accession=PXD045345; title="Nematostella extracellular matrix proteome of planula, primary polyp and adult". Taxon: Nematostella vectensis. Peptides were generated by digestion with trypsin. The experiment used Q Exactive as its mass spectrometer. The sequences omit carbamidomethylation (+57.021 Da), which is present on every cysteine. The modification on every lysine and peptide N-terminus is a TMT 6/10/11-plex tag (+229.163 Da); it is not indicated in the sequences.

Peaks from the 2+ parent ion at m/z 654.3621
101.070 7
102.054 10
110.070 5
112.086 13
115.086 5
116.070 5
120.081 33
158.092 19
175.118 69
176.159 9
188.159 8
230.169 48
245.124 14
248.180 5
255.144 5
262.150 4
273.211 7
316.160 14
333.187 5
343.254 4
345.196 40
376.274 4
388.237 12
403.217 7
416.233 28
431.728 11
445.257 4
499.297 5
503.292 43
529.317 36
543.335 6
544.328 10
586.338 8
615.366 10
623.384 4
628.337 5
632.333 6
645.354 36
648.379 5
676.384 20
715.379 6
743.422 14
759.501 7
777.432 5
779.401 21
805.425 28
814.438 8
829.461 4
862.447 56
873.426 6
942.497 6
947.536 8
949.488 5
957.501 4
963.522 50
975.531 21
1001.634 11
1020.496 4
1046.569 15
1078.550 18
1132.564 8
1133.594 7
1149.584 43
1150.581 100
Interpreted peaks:
175.12	y1
262.15	y2
333.19	y3
503.29	y5
632.33	y6
779.40	y7
963.52	y9
345.20	b1
416.23	b2
529.32	b3
676.38	b4
805.43	b5
862.45	b6
975.53	b7
1046.57	b8
1133.59	b9
158.09	y1-NH3
245.12	y2-NH3
316.16	y3-NH3
388.24	a2
777.43	a5
947.54	a7
645.35	prec-H2O(2+)
102.05	E immonium
112.09	R-NH3 immonium
120.08	F immonium
230.17	intact tag
Sequence: DAIFEGLASR (firm, 99%)
PTMs: only the fixed ones | Molecular formula: C55[13C]4H95N14[15N]O18 | Monoisotopic mass: 1306.7084 Da | Backbone bonds with an ion: 9 of 9 | Protein: Nuclear pore complex protein Nup160 (NEMVEDRAFT_v1g178238, A7RI66) | Species: Nematostella vectensis | Residues whose order the peaks leave open: none